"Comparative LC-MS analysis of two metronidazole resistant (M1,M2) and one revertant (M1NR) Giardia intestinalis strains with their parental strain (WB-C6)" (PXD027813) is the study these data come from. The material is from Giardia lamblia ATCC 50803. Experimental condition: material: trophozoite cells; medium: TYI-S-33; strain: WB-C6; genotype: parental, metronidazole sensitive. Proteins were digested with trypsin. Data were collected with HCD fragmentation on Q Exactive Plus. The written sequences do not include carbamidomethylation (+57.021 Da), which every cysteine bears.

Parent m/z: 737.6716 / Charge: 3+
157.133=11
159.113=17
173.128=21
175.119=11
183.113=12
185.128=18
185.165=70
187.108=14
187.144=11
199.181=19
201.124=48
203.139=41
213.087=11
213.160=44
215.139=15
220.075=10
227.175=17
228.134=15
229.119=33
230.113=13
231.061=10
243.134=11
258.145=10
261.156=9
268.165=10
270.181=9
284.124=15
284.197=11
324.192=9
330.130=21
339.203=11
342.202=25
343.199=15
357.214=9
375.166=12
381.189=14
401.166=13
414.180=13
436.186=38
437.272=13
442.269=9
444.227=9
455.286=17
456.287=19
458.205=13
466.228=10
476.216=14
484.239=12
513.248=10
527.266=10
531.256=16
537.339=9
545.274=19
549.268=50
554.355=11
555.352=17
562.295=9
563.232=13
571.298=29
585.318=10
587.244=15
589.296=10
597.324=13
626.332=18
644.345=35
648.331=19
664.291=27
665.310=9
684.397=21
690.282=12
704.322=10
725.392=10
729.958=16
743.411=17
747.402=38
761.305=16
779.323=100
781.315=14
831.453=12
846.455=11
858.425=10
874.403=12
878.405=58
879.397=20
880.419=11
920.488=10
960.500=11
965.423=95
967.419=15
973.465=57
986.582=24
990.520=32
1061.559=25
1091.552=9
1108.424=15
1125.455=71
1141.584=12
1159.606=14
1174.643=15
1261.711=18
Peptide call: VIACTVVDDICSVDDLCEK (99%)
Mods: only the fixed ones
Chemical formula: C90H151N23O35S3
Monoisotopic mass: 2209.9905 Da
Precursor error: +1.1 ppm
Matched intensity: 47%
Protein match: Translation elongation factor 1-beta (GL50803_0013561, A8BZ22)
Specificity: one end was not made by the enzyme
Residues the ladder does not order: V1-I2, S12-V13, C17-K19
Peak identities: 436.186 -> y3; 549.268 -> y4; 664.291 -> y5; 779.323 -> y6; 965.423 -> y8; 1125.455 -> y9; 563.232 -> y9++; 213.160 -> b2; 284.197 -> b3; 444.227 -> b4; 545.274 -> b5; 644.345 -> b6; 743.411 -> b7; 973.465 -> b9; 258.145 -> y2-H2O; 531.256 -> y4-H2O; 1108.424 -> y9-NH3; 527.266 -> b5-H2O; 626.332 -> b6-H2O; 185.165 -> a2; 157.133 -> internal IA-CO; 159.113 -> internal SV-CO; 173.128 -> internal TV-CO; 183.113 -> internal TV-H2O; 185.128 -> internal IA; 187.108 -> internal SV; 201.124 -> internal TV; 229.119 -> internal DI; 231.061 -> internal DD; 330.130 -> internal VDD